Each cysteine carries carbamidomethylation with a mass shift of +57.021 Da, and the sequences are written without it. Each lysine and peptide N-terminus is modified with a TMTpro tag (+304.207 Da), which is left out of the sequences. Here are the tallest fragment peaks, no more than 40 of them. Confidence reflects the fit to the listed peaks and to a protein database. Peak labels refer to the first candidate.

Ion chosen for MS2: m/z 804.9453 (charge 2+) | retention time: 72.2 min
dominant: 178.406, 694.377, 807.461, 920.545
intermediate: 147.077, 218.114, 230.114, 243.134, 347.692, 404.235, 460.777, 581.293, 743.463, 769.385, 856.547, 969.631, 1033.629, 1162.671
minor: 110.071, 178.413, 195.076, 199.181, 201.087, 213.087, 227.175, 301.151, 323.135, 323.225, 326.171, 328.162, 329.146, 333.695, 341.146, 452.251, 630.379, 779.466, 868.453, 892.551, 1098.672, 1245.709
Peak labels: y1 at 147.08, y2 at 218.11, b1 at 452.25, b2 at 581.29, b3 at 694.38, b4 at 807.46, b5 at 920.55, b6 at 1033.63, b7 at 1162.67, y2-NH3 at 201.09, y3-H2O at 328.16, y3-NH3 at 329.15, b3-CH4SO at 630.38, b4-CH4SO at 743.46, b5-CH4SO at 856.55, b6-CH4SO at 969.63, b7-CH4SO at 1098.67, b8-H2O at 1245.71, a4 at 779.47, a5 at 892.55, int(LL-CO) at 199.18, int(LL) at 227.18, int(TQ) at 230.11, int(EL) at 243.13, int(TQA) at 301.15
ID: M[Oxidation]ELLILETQAQ
Match confidence: 0.99
Next best: -
PTMs: oxidation on M1 | Molecular formula: C64[13C]7H122N14[15N]2O23S | Calculated monoisotopic mass: 1607.8765 Da | Mass error: -0.3 ppm | Intensity explained: 74% | Bond coverage: 9 of 10 | From protein: Oxygen-dependent coproporphyrinogen-III oxidase, mitochondrial (CPOX, P36551) | Protein's organism: Homo sapiens | Precursor neutral mass: 1607.876 Da

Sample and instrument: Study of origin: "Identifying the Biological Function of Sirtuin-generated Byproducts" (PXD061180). The sample was prepared from Homo sapiens. Conditions of this sample: strain: HCT116; material: cell lysate; extract: soluble fraction after 48-58 °C heat gradient; multiplexed treatments: water control, O-acetyl-ADP-ribose, ADP-ribose, nicotinamide, NAD, AMP (1 mM each). Cleaved with trypsin. Instrument: Orbitrap Fusion Lumos; fragmentation: HCD.